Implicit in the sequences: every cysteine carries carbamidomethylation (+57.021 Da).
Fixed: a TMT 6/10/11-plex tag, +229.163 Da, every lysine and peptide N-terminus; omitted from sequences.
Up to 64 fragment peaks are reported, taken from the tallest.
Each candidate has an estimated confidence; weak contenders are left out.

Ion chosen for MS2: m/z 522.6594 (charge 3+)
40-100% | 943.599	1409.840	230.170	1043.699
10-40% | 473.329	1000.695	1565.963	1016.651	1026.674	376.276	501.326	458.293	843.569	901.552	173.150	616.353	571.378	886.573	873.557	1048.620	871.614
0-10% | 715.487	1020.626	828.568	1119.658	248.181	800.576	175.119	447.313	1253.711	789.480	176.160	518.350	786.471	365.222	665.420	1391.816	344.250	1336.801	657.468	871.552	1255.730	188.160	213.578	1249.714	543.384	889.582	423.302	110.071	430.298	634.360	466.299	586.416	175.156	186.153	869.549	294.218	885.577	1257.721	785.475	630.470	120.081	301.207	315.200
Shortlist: {"AKNEFAAK": "90%"}
PTMs: only the fixed ones
Formula: C63[13C]12H123N14[15N]3O18
Error: +1.2 ppm
Share of listed intensity explained: 25%
Backbone bonds with an ion: 5 of 7
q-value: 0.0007
Protein's organism: Homo sapiens
Residues whose order the peaks leave open: K2-E4
Marked peaks:
mz,ion
120.081,immonium F
230.170,whole tag
301.207,b1
376.276,y1
447.313,y2
501.326,y3-NH3
518.350,y3
630.470,a2
665.420,y4
873.557,a4
901.552,b4
1020.626,a5
1048.620,b5
1119.658,b6
1565.963,precursor

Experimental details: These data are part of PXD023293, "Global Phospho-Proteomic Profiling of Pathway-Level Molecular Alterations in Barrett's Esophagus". In terms of species, the sample is from Homo sapiens. Conditions of this sample: material: esophageal biopsy; multiplexed: Barrett's esophagus, paired adjacent normal and non-Barrett's control biopsies. The sample was digested using trypsin. Measurements were performed with Q Exactive HF-X as the instrument. Charge deconvolution was applied to those fragments whose charge was readable.